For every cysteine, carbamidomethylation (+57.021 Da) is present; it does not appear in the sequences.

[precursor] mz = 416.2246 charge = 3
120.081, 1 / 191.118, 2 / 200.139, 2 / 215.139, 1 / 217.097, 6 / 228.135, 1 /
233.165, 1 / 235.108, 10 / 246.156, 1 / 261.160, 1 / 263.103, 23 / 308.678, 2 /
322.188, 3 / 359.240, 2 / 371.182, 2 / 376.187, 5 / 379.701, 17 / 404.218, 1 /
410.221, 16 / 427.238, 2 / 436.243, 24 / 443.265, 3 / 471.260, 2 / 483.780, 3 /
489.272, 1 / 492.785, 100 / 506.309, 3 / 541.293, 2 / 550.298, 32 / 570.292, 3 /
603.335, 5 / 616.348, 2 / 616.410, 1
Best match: FDLIDHFIAR [0.99]
Matched intensity: 90%
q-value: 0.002
Neutral mass: 1245.652 Da
Order taken from the database: A9-R10
Interpreted peaks: imm F 120.08 | FI-CO internal 233.17 | a2 235.11 | y2 246.16 | FI internal 261.16 | b2 263.10 | y5^2 322.19 | y3 359.24 | b6^2 371.18 | b3 376.19 | y6^2 379.70 | parent-H2O^3 410.22 | y7-H2O^2 427.24 | y7^2 436.24 | b4-H2O 471.26 | y8-H2O^2 483.78 | b4 489.27 | y8^2 492.79 | y4 506.31 | y9-H2O^2 541.29 | y9^2 550.30

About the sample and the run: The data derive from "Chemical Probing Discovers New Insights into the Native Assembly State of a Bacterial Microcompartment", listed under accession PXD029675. This sample is of Salmonella enterica subsp. enterica serovar Typhimurium str. LT2 origin. Conditions of this sample: strain: LT2; treatment: DSSO cross-linker. Proteolysis was carried out with trypsin. Measured on Orbitrap Fusion Lumos (CID).